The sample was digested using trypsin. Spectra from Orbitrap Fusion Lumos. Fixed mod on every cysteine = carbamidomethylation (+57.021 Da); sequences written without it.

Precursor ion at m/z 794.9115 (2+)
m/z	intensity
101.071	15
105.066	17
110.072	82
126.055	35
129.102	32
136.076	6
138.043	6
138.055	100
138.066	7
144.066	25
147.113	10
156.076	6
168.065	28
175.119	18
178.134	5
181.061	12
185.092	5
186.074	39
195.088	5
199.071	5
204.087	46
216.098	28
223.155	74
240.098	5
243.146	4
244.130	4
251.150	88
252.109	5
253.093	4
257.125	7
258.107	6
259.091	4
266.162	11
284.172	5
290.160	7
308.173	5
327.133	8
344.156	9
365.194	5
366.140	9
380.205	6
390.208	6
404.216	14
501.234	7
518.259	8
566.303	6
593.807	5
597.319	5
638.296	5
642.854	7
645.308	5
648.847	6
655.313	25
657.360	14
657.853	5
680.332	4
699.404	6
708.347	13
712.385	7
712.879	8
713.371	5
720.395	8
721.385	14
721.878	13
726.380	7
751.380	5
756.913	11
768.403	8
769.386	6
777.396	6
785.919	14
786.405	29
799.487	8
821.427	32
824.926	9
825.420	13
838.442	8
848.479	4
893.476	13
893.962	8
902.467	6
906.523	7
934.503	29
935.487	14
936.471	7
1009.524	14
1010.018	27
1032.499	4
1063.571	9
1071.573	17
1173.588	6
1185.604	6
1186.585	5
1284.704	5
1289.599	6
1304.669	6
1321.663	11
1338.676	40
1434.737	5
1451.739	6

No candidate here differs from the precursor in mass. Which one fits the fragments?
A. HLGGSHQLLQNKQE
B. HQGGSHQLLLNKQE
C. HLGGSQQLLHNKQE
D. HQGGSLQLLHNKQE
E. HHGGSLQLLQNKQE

Which one? C, HLGGSQQLLHNKQE.

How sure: 99%
Peak annotations:
mz,ion
251.150,b2
110.072,H immonium
223.155,a2
1338.676,y12
821.427,b8
934.503,b9
786.405,parent-NH3²⁺
216.098,int SQ
655.313,y5
1071.573,b10
101.071,Q immonium
785.919,parent-H2O²⁺
404.216,y3
721.385,b13²⁺
1009.524,y8
657.360,b12²⁺
708.347,b7
1321.663,y12-NH3
344.156,int SQQ
768.403,y6
518.259,y4
712.879,b13-NH3²⁺
257.125,int QQ
290.160,b3-H2O
712.385,b13-H2O²⁺
501.234,y4-NH3
726.380,y13²⁺
258.107,y2-H2O
648.847,b12-NH3²⁺
380.205,int HNK
1185.604,b11
1451.739,y13
1434.737,y13-NH3
365.194,b4
638.296,y5-NH3
308.173,b3
252.109,int HN
751.380,y6-NH3
243.146,int NK
259.091,y2-NH3